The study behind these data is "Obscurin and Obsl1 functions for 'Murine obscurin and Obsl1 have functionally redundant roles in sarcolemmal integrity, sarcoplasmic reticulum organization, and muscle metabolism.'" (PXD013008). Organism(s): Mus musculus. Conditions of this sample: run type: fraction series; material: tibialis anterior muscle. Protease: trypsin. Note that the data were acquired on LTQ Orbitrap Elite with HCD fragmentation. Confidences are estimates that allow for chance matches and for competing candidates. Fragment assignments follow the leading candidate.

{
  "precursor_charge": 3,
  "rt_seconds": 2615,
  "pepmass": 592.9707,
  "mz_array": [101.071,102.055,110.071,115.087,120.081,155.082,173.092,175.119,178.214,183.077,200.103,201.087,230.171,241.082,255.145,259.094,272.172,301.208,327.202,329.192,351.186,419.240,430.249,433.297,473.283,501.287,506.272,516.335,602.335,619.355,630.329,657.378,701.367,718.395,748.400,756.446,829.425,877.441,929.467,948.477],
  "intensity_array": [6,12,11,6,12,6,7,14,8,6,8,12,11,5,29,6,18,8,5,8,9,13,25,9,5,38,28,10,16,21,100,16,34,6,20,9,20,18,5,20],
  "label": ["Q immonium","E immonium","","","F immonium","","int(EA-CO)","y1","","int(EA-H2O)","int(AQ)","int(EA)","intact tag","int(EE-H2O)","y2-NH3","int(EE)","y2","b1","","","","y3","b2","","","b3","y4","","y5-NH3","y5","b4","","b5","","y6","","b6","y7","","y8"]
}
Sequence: [+229.1629]-AEAEAQAEELSFPR
Reliability: almost certain
Other possibilities: nothing close
PTMs: a TMT 6/10/11-plex tag on the N-terminus; Molecular formula: C74[13C]4H122N19[15N]O27; Monoisotopic mass: 1775.8893 Da; Measured neutral mass: 1775.890 Da; Order not shown by the fragments: none